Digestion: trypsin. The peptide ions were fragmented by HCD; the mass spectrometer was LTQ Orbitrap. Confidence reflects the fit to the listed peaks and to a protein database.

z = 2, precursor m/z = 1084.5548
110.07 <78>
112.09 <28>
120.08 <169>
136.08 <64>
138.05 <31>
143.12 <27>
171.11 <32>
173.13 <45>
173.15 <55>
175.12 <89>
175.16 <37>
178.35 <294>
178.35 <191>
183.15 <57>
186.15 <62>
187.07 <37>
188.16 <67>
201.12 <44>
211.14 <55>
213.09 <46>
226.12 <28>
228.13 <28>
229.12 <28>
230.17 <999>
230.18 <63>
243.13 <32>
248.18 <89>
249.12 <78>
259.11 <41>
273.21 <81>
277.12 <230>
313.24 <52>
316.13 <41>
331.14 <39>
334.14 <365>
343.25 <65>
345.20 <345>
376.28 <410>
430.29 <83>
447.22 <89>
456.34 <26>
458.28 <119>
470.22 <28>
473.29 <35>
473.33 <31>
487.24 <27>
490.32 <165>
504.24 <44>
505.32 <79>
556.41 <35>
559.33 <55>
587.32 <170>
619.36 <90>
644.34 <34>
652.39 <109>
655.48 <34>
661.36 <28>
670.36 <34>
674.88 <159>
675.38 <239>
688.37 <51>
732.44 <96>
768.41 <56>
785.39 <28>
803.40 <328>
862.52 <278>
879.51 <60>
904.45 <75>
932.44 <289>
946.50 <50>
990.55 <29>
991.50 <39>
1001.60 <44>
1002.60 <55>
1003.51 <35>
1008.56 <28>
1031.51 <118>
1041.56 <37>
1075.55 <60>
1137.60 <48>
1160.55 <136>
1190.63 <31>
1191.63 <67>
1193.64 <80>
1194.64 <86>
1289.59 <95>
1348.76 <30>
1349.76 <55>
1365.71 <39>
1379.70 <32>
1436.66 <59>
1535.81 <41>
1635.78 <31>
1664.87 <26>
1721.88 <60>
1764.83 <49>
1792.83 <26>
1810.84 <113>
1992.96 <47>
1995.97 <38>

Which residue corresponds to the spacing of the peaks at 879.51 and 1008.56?
Measured gap 129.05 versus residue mass 129.04: a match to glutamate (E).

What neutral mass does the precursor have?
2167.095 Da, i.e. (m/z − 1.00728) × 2.

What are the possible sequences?
(+229.16)-DLETDEVEEFLENK(+229.16) (99%)

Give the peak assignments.
Imm-F 120.08
whole tag 230.17
b1 345.20
y1 376.28
a2 430.29
b2 458.28
y2-NH3 473.29
y2 490.32
int FLEN 504.24
a3 559.33
b3 587.32
y3 619.36
b4-H2O 670.36
b4 688.37
y4 732.44
b5-H2O 785.39
b5 803.40
y5 879.51
a6 904.45
b6 932.44
y6-H2O 990.55
a7 1003.51
y6 1008.56
b7 1031.51
parent-H2O++ 1075.55
y7 1137.60
b8 1160.55
b9 1289.59
y9 1365.71
b10 1436.66
a13 1764.83
b13 1792.83

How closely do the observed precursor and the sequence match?
The calculated m/z comes out at 1084.5542, for an error of +0.6 ppm.

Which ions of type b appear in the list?
b1, b2, b3, b4, b5, b6, b7, b8, b9, b10 and b13.

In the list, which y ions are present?
y1, y2, y3, y4, y5, y6, y7 and y9.